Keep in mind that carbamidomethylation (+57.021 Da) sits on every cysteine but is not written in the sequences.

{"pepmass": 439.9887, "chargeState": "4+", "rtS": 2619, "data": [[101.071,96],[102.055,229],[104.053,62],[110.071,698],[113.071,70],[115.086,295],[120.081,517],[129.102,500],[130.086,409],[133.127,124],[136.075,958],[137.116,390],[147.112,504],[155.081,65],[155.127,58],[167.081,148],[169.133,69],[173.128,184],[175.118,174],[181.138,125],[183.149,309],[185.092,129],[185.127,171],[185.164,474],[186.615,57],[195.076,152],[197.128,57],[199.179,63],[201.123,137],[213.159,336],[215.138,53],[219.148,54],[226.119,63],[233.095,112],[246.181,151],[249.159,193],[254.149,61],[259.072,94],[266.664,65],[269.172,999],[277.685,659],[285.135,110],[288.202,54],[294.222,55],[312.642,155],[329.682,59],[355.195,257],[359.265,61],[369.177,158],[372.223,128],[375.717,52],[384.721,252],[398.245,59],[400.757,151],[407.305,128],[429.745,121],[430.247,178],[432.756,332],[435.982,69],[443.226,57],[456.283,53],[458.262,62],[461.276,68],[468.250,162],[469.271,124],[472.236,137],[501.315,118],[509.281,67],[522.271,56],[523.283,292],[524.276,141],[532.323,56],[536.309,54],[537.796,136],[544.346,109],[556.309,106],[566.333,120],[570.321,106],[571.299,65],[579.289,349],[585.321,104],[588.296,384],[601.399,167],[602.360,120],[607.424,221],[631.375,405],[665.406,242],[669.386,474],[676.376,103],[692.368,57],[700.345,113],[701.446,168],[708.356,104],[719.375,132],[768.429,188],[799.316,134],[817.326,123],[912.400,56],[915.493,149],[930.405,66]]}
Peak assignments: 101.071 [imm Q] | 102.055 [imm E] | 104.053 [imm M] | 110.071 [imm H] | 120.081 [imm F] | 129.102 [b2++] | 130.086 [y1-NH3] | 147.112 [y1] | 186.615 [b3++] | 246.181 [y2] | 355.195 [b3-NH3] | 359.265 [y3] | 372.223 [b3] | 375.717 [y7-H2O++] | 384.721 [y7++] | 469.271 [b4] | 544.346 [y5] | 579.289 [y10-H2O++] | 588.296 [y10++] | 631.375 [y6] | 768.429 [y7] | 915.493 [y8]
Shortlist:
1. KKDPIEMFHSGQLVK - 99%
Precursor error: -4.8 ppm
Bond coverage: 11 of 14
Protein: tRNA-dihydrouridine(20a/20b) synthase [NAD(P)+]-like (DUS4L, O95620)
Protein positions: 15-29
Protein's organism: Homo sapiens
Measured neutral mass: 1755.926 Da

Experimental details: The origin of the sample is Homo sapiens. Experimental condition: extract: whole proteome; method: triplex SILAC (light/medium/heavy), basic reversed-phase fractionation, Q Exactive; silac mix: light lenalidomide 1 uM, medium lenalidomide 10 uM, heavy DMSO; fraction: 12. Enzyme used for proteolysis: trypsin. These are HCD spectra.